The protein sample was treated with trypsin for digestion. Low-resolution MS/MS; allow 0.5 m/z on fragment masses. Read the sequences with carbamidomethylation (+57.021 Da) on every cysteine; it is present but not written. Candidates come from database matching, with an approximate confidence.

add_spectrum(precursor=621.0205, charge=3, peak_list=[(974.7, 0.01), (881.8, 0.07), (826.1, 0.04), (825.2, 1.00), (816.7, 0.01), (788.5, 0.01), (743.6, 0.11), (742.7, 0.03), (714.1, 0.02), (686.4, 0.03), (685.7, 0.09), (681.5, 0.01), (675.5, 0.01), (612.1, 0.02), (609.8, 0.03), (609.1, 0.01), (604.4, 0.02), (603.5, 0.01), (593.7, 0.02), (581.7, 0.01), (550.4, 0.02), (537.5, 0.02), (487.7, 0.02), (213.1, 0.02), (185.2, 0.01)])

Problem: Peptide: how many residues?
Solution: Residue count: 16.

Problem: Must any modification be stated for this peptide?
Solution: No, none to report.

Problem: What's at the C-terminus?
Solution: Lysine (K).

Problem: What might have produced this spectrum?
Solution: VLYDLAIVPTKEPFQK (99%)

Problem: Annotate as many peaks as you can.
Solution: 825.2 y14^2; 743.6 y13^2; 685.7 y12^2; 881.8 y15^2; 537.5 y9^2; 487.7 y8^2; 593.7 y10^2; 604.4 b5; 974.7 y8; 675.5 b6; 788.5 b7